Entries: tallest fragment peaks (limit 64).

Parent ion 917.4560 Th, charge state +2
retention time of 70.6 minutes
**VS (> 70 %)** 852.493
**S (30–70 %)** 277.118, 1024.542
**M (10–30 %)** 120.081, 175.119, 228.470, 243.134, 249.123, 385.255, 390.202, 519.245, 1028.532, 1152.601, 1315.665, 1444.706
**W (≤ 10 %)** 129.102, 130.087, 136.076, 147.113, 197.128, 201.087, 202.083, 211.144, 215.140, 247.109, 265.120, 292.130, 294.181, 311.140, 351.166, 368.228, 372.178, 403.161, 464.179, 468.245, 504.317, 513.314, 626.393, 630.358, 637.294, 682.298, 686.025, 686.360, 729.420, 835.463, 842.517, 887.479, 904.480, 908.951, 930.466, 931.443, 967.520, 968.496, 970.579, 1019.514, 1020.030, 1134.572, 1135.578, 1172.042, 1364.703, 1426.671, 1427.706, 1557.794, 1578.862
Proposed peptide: FEIEYQGDPELQPIR (confidence 99%)
Mods: none
Chemical formula: C83H124N20O27
Calculated mass: 1832.8945 Da
Precursor mass error: +1.6 ppm
Matched intensity: 75%
Cleavages seen: 11 of 14
Taxon: Homo sapiens
Residues the ladder does not order: F1-E2, P9-E10, P13-I14
Peak assignments: imm(F) 120.081, imm(Y) 136.076, y1 175.119, int PI 211.144, int EI-28 215.140, int EI 243.134, a2 249.123, b2 277.118, int YQ 292.130, y3-17 368.228, int EIE 372.178, y3 385.255, b3 390.202, int YQGD 464.179, int PELQ 468.245, y4 513.314, b4 519.245, y5 626.393, y7-17 835.463, y7 852.493, y8 967.520, y9 1024.542, y10-17 1135.578, y10 1152.601, y11 1315.665, y12 1444.706, y13 1557.794

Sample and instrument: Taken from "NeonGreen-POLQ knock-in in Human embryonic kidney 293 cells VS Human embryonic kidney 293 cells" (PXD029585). This sample is of Homo sapiens origin. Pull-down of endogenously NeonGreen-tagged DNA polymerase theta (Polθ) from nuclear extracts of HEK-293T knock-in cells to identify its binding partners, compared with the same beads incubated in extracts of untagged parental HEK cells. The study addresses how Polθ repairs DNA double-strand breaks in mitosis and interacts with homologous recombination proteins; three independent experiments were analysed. Sample details: strain: HEK-293T; material: nuclear extract; extract: mNeonGreen-Trap immunoprecipitation. The digestion used trypsin. These are HCD spectra acquired on Orbitrap Exploris 480.